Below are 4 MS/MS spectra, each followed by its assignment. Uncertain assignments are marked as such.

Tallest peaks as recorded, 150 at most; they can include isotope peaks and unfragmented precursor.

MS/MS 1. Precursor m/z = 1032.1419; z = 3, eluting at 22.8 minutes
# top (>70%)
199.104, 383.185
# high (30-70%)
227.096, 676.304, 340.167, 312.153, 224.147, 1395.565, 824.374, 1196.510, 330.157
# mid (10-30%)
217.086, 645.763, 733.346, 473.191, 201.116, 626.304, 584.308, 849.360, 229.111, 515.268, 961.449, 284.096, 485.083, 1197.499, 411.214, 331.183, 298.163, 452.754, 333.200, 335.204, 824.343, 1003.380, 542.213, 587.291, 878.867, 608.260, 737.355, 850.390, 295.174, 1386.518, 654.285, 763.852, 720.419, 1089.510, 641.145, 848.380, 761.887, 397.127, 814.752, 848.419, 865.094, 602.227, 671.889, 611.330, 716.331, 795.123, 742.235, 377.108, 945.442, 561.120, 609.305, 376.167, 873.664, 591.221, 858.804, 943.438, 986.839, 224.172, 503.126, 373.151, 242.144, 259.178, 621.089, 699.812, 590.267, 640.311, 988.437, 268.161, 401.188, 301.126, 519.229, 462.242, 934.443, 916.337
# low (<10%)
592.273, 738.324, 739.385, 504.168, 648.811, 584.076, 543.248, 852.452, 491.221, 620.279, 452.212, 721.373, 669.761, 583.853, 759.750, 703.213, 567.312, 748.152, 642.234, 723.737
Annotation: y3 +VSK (333.200), y4 +E (462.242), y6 +TC[Propionamide] (737.355), y7 +S (824.374), y10 +EDQ (1196.510), y12 +AQ (1395.565), y21^2 (1197.499), b2 +DI (229.111), b3 +T (330.157), b4 +A (401.188), b5 +W (587.291), b7 +NF (848.380), b8 +L (961.449), y8-H2O (934.443), y11-NH3^2 (654.285), y17-H2O^2 (945.442), b3-H2O (312.153), b4-H2O (383.185), b8-H2O (943.438), a2 (201.116), PEIA internal (411.214), PEIASQ internal (626.304)
Possible sequences:
  DITAWNFLPEIASQIAQEDQSTC[Propionamide]EVSK: very low

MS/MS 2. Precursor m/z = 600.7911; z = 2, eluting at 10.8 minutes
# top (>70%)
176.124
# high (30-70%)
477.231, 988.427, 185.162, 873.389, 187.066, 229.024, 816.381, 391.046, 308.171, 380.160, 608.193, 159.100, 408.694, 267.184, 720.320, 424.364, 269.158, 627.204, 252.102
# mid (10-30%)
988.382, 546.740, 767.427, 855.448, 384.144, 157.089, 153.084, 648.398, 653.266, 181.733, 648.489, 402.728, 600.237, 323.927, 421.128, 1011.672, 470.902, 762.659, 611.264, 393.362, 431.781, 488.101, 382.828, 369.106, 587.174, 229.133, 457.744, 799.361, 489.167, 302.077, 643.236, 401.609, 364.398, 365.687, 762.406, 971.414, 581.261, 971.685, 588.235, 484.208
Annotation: y4 (477.231), y7 +PNQ (816.381), y7^2 (408.694), y9 +DG (988.427), y2-NH3 (229.133), y7-NH3 (799.361), y9-NH3 (971.414)
Possible sequences:
  LVDGPNQC[Carbamidomethyl]AGR[Methyl]: low

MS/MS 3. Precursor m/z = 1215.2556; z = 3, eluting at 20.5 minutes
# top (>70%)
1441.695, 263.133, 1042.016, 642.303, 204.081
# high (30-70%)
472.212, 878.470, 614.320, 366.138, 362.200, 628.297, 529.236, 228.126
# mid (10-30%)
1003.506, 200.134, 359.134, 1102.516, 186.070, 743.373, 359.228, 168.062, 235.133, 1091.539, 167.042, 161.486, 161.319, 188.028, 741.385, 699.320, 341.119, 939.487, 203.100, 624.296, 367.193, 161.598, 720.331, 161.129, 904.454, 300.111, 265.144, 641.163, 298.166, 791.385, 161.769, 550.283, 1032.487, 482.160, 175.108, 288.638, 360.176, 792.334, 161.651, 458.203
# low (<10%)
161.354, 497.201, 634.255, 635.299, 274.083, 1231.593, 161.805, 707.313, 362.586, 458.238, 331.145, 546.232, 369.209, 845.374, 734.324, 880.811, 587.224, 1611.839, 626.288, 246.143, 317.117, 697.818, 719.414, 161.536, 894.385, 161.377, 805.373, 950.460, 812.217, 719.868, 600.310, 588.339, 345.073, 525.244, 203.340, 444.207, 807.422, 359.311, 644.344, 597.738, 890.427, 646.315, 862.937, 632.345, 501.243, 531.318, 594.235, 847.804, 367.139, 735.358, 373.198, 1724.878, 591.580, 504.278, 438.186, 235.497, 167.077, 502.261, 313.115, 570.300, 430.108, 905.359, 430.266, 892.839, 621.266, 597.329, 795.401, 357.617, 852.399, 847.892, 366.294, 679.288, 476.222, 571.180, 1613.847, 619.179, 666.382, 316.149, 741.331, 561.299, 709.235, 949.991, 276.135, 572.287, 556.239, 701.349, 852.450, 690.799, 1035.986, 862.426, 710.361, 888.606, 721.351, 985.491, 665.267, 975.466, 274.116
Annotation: y2 +AR (246.143), y3 +L (359.228), y4 +A (430.266), y5 +T (531.318), y6 +T (632.345), y7 +Y (795.401), y9 +GS (939.487), y10 +Y (1102.516), y11 +E (1231.593), y13 +PL (1441.695), y13^2 (721.351), y15 +GL (1611.839), y16 +L (1724.878), y16^2 (862.937), b6-H2O (741.331)
Possible sequences:
  TQPVWM[Oxidation]GELRYVVPSC[Carbamidomethyl]LGLPLEYGSYTTALAR: low
  TQPVW[Oxidation]MGELRYVVPSC[Carbamidomethyl]LGLPLEYGSYTTALAR: very low
  TQP[Oxidation]VWMGELRYVVPSC[Carbamidomethyl]LGLPLEYGSYTTALAR: very low

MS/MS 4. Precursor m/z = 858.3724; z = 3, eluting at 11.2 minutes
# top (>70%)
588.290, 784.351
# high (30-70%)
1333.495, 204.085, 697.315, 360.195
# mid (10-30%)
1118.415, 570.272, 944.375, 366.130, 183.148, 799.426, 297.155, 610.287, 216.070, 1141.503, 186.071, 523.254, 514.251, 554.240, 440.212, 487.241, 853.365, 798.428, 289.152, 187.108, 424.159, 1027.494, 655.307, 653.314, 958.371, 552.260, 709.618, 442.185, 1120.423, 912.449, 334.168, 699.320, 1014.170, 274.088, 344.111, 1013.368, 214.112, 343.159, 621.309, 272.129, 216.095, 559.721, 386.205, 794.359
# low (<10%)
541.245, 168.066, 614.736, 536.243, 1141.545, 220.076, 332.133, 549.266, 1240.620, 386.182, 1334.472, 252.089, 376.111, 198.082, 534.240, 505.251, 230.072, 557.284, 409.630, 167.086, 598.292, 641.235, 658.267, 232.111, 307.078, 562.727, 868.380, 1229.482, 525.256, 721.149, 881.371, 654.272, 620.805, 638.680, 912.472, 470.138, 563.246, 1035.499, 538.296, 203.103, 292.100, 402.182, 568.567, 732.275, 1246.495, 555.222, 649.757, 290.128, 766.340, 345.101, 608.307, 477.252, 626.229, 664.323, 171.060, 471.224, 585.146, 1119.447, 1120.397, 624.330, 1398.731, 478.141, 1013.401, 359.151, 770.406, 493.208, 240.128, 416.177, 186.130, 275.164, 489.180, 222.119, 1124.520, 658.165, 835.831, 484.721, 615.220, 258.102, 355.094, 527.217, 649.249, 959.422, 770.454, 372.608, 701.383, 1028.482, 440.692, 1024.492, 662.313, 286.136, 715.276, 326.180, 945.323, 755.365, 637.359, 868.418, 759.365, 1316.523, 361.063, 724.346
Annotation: y2 +NR (289.152), y3 +A (360.195), y4 +Y (523.254), y5 +S (610.287), y6 +S (697.315), y7 +S (784.351), y8 +C[Carbamidomethyl] (944.375), y9 +C[Propionamide] (1118.415), y9^2 (559.721), y10 +Q (1246.495), y11 +S (1333.495), b3 +KQE (386.205), b4 +T (487.241), b5 +T (588.290), b7 +PI (798.428), b8 +N (912.472), b9 +D (1027.494), b9^2 (514.251), b10 +N (1141.545), b11 +V (1240.620), b11^2 (620.805), b12^2 +S (664.323), y2-NH3 (272.129), y3-NH3 (343.159), y7-H2O (766.340), y10-NH3 (1229.482), y10-H2O^2 (614.736), y10-NH3^2 (615.220), y11-NH3 (1316.523), y11-H2O^2 (658.267), b2-NH3 (240.128), b5-H2O (570.272), b5-NH3^2 (286.136), b6-H2O^2 (334.168), b9-H2O^2 (505.251), b10-NH3 (1124.520), b12-H2O^2 (655.307), VS internal (187.108), SQ-H2O internal (198.082), TT internal (203.103), NV internal (214.112), SQ internal (216.095), ND internal (230.072), QE internal (258.102), NDN internal (344.111), QET internal (359.151), DNVS internal (416.177), PIND internal (440.212), PINDNV internal (653.314), b11^2 iso1 (621.309), b9 iso1 (1028.482)
Possible sequences:
  KQETTPINDNVSQC[Propionamide]C[Carbamidomethyl]SSSYANR: fairly high
Elemental formula: C102H165N33O41S2
Error: -12.8 ppm

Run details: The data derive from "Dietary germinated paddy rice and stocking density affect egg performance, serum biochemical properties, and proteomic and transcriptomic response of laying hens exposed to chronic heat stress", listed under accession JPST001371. The sample derives from Gallus gallus. Laying hens under chronic cyclic heat stress were raised at low or high stocking density and fed diets with 0, 74 or 148 g/kg germinated paddy rice in a 2 × 3 factorial design. Serum was sampled at 0, 7 and 14 weeks and analysed by shotgun proteomics to find proteins responding to density and diet. Digestion enzyme: trypsin.